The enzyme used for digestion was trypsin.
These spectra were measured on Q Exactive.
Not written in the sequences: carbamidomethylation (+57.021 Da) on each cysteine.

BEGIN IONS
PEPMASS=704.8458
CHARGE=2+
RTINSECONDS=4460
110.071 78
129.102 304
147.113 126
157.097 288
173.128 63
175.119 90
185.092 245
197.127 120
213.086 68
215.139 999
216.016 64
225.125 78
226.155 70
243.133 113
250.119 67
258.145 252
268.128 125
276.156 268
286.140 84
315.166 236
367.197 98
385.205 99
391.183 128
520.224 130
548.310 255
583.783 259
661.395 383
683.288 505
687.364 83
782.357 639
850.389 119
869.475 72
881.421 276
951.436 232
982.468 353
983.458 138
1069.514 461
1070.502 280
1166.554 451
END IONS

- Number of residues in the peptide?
  Its length is 12 residues.

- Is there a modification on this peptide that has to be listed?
  No, none.

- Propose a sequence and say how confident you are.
  EIPSTVVYEDEK (0.99)

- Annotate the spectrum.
  147.11 = y1, 276.16 = y2, 391.18 = y3, 520.22 = y4, 683.29 = y5, 782.36 = y6, 881.42 = y7, 982.47 = y8, 1069.51 = y9, 1166.55 = y10, 583.78 = y10++, 243.13 = b2, 129.10 = y1-H2O, 258.15 = y2-H2O, 225.13 = b2-H2O, 215.14 = a2, 157.10 = PS-CO internal, 185.09 = PS internal, 268.13 = PST-H2O internal, 286.14 = PST internal

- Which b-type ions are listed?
  b2.

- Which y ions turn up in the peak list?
  y1, y2, y3, y4, y5, y6, y7, y8, y9 and y10.